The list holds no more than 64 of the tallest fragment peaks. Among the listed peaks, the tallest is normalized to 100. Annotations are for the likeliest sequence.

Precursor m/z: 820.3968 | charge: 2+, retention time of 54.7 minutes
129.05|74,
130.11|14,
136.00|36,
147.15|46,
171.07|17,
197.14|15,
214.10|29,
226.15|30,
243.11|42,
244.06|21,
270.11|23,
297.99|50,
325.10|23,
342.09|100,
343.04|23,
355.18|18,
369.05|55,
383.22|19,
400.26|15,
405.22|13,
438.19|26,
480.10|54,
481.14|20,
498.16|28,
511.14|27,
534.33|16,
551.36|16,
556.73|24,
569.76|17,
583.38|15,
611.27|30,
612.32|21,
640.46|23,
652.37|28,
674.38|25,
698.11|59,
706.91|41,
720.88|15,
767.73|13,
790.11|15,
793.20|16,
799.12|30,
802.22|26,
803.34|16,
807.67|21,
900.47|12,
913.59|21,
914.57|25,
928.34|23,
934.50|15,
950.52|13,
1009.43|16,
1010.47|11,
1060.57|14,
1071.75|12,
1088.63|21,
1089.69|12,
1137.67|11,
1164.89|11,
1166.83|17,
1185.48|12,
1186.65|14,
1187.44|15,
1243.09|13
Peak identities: 147.15 is y1; 297.99 is y2; 369.05 is y3; 498.16 is y4; 611.27 is y5; 698.11 is y6; 928.34 is y8; 1185.48 is y11; 214.10 is b2; 342.09 is b3; 129.05 is y1-H2O; 480.10 is y4-H2O; 1009.43 is y9-H2O; 197.14 is b2-NH3; 325.10 is b3-NH3; 438.19 is b4-NH3; 1010.47 is y9-H2O iso1
Best match: VNQIGTVTESLEAC[Trioxidation]K (very likely)
PTMs: trioxidation on C14; Elemental formula: C66H114N18O28S; Calculated monoisotopic mass: 1638.7771 Da; Precursor error: +1.2 ppm; Cleavages seen: 10 of 14; Neutral mass: 1638.779 Da

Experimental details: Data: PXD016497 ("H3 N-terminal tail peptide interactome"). The sample is from Xenopus laevis. Experimental condition: material: egg extract; extract: biotinylated H3.3 N-terminal tail peptide pull-down, streptavidin beads. Digestion: trypsin. Instrument = Orbitrap Fusion; fragmentation = HCD. MS2 resolution: low (0.5 m/z tolerance).